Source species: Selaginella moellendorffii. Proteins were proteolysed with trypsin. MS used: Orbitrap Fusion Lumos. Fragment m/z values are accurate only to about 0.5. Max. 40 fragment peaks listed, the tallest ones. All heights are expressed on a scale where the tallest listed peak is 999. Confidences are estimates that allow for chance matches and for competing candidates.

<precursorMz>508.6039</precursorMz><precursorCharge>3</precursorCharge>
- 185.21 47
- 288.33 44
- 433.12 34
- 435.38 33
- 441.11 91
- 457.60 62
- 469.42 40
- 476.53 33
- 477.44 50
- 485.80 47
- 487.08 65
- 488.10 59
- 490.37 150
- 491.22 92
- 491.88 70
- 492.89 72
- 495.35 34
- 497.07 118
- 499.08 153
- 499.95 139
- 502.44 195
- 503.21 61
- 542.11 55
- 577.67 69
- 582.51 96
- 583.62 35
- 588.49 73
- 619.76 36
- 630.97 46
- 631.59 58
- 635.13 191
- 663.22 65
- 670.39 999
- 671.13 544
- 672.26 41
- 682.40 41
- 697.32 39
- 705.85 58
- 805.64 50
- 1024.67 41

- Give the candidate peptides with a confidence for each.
  * ALADAGFHAVAPDLR (99%)

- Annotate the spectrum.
  441.11 = y13-H2O^3+; 499.08 = b6; 502.44 = p-H2O^3+; 635.13 = y12^2+; 670.39 = y6 or y13^2+

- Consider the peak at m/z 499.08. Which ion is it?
  Peak m/z 499.08 -> b6: the first 6 residues (ALADAG), charge 1+.

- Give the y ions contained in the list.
  y12.

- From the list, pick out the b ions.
  b6.

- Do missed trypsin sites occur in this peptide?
  None were missed.